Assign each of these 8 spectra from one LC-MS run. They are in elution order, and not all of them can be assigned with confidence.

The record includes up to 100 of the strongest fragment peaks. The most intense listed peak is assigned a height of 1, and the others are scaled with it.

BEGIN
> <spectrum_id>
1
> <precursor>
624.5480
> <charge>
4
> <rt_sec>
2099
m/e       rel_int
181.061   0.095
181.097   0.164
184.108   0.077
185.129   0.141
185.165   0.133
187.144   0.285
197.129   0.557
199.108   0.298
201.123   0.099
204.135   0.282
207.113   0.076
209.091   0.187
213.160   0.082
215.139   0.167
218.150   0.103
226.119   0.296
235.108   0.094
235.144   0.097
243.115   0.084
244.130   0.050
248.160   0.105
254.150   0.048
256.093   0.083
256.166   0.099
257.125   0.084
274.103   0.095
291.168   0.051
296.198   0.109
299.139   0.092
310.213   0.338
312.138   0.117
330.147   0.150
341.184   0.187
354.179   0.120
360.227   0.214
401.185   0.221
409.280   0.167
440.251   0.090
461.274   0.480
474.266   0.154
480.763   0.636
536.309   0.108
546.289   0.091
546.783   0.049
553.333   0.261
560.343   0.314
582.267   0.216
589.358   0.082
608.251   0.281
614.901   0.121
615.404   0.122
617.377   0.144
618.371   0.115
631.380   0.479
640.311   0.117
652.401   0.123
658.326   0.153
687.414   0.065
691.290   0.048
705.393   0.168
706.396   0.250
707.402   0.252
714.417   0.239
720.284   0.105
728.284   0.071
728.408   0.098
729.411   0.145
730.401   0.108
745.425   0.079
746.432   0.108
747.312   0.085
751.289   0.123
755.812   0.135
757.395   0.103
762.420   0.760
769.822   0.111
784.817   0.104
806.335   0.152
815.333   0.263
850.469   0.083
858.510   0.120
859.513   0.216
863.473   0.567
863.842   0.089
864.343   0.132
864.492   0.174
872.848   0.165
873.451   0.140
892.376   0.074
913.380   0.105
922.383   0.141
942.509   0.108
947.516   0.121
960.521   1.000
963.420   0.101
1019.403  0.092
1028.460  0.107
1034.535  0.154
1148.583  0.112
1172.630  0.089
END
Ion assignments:
248.160 → y2
714.417 → y7
815.333 → y15++
872.848 → y16++
922.383 → y17++
1028.460 → y19++
244.130 → b2
341.184 → b3
440.251 → b4
553.333 → b5
652.401 → b6
806.335 → y15-H2O++
863.842 → y16-H2O++
864.343 → y16-NH3++
913.380 → y17-H2O++
963.420 → y18-NH3++
226.119 → b2-H2O
536.309 → b5-NH3
Call: DKPVIVVDGSGMQC[+57.0215]QEPANALTK with a potassium ion in place of a proton (+37.956 Da); the site is not settled (0.40)
Observed mass: 2494.163 Da

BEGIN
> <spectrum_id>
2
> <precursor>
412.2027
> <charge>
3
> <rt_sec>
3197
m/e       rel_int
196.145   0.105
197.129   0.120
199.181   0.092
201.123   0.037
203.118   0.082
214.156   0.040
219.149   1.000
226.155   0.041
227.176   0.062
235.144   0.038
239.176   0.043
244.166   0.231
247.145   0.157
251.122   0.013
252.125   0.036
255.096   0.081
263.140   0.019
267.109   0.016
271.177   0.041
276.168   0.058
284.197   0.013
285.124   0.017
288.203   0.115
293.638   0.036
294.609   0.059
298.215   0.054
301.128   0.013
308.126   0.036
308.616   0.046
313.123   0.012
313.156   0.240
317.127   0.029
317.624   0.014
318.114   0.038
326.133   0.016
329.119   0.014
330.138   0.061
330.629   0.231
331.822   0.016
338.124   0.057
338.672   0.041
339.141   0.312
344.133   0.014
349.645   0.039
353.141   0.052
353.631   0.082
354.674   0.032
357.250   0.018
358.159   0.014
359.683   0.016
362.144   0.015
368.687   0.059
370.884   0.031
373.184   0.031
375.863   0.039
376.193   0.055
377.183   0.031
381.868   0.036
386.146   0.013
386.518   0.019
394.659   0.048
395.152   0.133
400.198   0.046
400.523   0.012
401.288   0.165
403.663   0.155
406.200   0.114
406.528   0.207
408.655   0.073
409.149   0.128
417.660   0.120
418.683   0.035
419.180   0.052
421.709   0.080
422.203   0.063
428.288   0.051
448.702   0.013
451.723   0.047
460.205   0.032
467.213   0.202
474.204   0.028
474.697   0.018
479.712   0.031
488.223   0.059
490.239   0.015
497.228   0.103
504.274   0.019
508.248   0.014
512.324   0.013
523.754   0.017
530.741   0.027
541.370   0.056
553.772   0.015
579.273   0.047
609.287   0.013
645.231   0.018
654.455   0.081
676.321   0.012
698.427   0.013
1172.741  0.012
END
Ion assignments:
288.203 → y2
401.288 → y3
368.687 → y6++
448.702 → y7++
497.228 → y8++
331.822 → y8+++
553.772 → y9++
271.177 → y2-NH3
359.683 → y6-H2O++
488.223 → y8-H2O++
214.156 → a2
406.200 → prec-H2O+++
406.528 → prec-NH3+++
Call: QLPC[+57.0215]PAELLR, carrying a calcium ion in place of two protons (+37.947 Da) at an undetermined site (0.40)
Observed mass: 1233.586 Da

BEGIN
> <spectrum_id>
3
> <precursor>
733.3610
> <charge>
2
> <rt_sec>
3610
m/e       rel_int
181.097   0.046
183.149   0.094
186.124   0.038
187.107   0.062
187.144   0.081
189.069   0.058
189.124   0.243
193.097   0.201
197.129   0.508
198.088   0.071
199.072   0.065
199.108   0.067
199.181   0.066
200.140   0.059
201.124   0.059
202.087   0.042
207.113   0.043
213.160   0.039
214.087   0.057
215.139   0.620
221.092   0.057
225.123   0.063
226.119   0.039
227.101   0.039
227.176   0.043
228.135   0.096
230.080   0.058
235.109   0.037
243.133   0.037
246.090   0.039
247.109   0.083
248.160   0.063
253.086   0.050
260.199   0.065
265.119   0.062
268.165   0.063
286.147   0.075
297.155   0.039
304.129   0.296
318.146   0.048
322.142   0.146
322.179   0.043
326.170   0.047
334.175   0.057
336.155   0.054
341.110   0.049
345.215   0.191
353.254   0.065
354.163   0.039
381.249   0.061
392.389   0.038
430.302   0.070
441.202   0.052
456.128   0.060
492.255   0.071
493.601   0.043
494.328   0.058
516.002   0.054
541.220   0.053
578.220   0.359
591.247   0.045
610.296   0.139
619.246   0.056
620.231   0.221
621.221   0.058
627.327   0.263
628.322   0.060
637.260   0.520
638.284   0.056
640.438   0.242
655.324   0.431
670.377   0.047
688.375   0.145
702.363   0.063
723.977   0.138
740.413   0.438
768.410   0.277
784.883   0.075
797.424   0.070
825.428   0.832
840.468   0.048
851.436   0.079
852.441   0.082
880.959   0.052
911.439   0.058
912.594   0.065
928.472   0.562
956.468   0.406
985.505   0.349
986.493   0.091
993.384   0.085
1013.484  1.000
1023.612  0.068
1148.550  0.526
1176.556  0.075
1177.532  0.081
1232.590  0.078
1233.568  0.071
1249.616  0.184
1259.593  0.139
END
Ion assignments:
189.124 → y2
492.255 → b4
655.324 → b5
768.410 → b6
825.428 → b7
956.468 → b8
1013.484 → b9
1176.556 → b10
638.284 → b5-NH3
1259.593 → b11-H2O
627.327 → a5
740.413 → a6
928.472 → a8
246.090 → GMG internal
304.129 → GYT-H2O internal
318.146 → FTS-H2O internal
322.142 → GYT internal
334.175 → YIG internal
336.155 → FTS internal
Call: RFTSYIGMGYTAV (0.99)
PTMs: none; Observed mass: 1464.707 Da

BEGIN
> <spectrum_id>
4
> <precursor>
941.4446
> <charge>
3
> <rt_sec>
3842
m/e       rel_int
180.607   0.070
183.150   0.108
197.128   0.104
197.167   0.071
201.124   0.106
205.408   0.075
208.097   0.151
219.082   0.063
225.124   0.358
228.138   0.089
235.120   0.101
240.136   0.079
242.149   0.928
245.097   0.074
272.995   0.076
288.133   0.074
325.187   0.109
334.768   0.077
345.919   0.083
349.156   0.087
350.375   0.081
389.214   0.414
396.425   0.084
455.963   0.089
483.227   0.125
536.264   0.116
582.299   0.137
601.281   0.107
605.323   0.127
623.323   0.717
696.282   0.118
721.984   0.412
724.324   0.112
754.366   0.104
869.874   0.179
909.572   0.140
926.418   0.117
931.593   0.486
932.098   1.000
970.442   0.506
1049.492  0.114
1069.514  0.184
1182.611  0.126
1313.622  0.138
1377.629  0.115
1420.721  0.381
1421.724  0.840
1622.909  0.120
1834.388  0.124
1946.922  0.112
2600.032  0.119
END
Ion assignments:
389.214 → y4
623.323 → y6
754.366 → y7
970.442 → y9
1069.514 → y10
1182.611 → y11
1313.622 → y12
1049.492 → y18++
242.149 → b2
225.124 → b2-NH3
Call: LQYGC[+57.0215]TWVNTHFMLVSEMPHGGQK isolated at M+2 (0.90)
PTMs: carbamidomethylation on C5; Observed mass: 2821.312 Da (M+2 peak)

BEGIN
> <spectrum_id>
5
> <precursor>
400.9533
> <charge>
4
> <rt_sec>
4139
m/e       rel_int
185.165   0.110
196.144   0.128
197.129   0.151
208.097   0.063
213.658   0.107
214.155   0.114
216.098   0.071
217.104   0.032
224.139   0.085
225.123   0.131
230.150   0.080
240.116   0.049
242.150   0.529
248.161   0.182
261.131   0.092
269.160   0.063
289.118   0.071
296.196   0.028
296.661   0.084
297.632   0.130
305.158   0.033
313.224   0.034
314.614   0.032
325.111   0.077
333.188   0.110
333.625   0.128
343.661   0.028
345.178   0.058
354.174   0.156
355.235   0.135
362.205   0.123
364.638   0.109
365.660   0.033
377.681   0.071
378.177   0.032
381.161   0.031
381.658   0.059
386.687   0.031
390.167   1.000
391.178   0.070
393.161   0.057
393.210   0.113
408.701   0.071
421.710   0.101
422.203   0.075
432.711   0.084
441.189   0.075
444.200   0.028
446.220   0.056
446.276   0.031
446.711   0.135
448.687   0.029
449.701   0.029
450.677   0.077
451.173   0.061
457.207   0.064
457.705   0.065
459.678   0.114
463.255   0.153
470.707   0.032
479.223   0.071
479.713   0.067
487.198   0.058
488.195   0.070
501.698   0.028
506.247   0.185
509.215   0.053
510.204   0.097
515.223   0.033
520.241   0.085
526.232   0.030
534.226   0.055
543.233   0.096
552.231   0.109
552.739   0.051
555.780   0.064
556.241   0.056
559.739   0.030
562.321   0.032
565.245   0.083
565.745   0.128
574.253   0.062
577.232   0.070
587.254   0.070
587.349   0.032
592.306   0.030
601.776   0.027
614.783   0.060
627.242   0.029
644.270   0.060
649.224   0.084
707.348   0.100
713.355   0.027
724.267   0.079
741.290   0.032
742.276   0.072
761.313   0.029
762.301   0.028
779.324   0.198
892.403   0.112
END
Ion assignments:
248.161 → y2
362.205 → y3
463.255 → y4
562.321 → y5
574.253 → y10++
242.150 → b2
355.235 → b3
779.324 → b7
892.403 → b8
230.150 → y2-H2O
345.178 → y3-NH3
446.220 → y4-NH3
565.245 → y10-H2O++
614.783 → y11-H2O++
224.139 → b2-H2O
225.123 → b2-NH3
761.313 → b7-H2O
762.301 → b7-NH3
214.155 → a2
Call: IQLVGDDLFVTNTK, carrying a calcium ion in place of two protons (+37.947 Da) at an undetermined site (0.90)
Observed mass: 1599.784 Da

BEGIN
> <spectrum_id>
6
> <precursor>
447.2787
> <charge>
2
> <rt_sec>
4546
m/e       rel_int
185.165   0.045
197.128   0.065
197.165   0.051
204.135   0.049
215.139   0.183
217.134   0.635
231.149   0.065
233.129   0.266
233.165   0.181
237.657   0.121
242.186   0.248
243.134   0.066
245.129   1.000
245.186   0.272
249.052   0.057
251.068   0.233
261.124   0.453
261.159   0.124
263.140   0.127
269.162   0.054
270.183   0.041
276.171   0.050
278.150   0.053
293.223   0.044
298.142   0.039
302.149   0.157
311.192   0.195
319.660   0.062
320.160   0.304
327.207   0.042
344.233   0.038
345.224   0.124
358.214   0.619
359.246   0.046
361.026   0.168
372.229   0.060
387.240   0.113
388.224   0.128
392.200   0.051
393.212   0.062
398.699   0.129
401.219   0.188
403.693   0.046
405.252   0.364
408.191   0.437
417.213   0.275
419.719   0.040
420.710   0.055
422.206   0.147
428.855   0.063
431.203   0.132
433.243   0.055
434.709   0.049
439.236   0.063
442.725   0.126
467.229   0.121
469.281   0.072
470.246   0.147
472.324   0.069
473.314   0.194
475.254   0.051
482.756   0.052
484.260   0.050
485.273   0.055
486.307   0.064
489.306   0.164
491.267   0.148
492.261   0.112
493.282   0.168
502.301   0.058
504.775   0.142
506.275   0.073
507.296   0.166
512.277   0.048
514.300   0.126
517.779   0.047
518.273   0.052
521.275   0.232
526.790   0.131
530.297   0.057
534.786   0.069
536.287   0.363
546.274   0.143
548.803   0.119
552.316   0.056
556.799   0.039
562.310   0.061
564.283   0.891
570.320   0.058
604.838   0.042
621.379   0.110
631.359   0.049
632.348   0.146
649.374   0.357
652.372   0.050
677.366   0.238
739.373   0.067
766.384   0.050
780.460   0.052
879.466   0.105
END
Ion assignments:
245.186 → y2
489.306 → y4
652.372 → y5
780.460 → y6
242.186 → b2
405.252 → b3
502.301 → b4
649.374 → b5
387.240 → b3-H2O
388.224 → b3-NH3
485.273 → b4-NH3
631.359 → b5-H2O
632.348 → b5-NH3
621.379 → a5
Call: IKYPFLL (0.55)
Observed mass: 892.543 Da

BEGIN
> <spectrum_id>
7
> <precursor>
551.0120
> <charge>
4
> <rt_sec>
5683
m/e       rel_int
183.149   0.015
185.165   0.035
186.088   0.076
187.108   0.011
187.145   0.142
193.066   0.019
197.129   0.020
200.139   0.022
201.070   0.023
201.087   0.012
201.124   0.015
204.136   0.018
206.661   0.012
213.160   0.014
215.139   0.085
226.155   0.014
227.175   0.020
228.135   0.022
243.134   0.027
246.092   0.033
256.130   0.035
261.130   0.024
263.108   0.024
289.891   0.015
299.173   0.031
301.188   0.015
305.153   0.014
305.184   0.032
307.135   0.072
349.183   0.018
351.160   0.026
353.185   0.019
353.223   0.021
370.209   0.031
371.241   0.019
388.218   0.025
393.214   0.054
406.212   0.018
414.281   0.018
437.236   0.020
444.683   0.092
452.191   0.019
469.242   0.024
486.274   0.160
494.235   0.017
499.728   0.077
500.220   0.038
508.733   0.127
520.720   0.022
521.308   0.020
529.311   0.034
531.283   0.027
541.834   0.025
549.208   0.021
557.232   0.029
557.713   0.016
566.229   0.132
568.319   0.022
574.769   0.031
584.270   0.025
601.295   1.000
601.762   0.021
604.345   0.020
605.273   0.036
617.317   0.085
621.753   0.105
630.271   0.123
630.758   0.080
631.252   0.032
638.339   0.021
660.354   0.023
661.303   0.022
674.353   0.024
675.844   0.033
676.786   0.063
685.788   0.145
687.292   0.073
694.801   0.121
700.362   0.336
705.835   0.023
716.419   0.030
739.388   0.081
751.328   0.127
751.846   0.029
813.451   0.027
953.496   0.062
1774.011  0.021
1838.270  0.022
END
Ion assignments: no ion series assigned
Call: no peptide assigned
Observed mass: 2200.019 Da

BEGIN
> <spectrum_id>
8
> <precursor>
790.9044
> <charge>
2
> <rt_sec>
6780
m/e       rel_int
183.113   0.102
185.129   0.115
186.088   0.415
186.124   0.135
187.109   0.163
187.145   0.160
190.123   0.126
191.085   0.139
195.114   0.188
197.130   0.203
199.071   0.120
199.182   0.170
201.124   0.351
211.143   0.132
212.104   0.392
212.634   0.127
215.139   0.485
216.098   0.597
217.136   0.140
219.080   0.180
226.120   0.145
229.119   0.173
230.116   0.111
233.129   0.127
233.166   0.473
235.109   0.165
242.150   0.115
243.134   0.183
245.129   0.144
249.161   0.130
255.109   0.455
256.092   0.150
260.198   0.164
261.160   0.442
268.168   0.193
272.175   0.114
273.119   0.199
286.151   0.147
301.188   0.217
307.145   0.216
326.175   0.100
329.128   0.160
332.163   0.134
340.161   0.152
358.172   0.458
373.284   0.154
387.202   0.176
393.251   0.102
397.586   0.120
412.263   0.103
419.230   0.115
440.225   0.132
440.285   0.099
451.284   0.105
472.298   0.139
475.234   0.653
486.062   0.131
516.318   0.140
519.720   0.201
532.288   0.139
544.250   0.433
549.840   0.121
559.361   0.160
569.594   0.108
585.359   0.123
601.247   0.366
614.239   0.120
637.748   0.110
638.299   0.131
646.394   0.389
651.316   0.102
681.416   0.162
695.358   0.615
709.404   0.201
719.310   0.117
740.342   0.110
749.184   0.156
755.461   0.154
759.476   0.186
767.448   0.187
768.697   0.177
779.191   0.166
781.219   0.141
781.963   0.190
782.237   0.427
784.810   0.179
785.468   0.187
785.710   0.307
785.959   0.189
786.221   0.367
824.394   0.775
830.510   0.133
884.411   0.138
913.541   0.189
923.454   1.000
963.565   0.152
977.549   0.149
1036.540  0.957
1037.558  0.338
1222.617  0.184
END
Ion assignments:
260.198 → y2
373.284 → y3
559.361 → y4
646.394 → y5
759.476 → y6
830.510 → y7
977.549 → y8
186.088 → b2
273.119 → b3
255.109 → b3-H2O
256.092 → b3-NH3
Call: GQSMAQM[+15.9949]ALSWLLK isolated at M+1 (0.90)
PTMs: oxidation on M7; Observed mass: 1579.794 Da (M+1 peak)

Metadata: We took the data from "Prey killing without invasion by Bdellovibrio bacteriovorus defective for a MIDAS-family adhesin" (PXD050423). Proteomics of empty E. coli prey bdelloplasts left after predation by a Bdellovibrio bacteriovorus mutant lacking the MIDAS adhesin gene bd0875. The aim was to show that predator proteins secreted during failed invasion remain in the dead prey. A single enriched sample was analysed. The sample: organism: Escherichia coli prey with Bdellovibrio bacteriovorus predator; strain: B. bacteriovorus HD100 Δbd0875 on E. coli S17-1; material: empty bdelloplasts enriched by Percoll gradient; genotype: predator deletion of bd0875 (MIDAS adhesin). The digestion used trypsin. MS/MS on Q Exactive, fragmentation by HCD.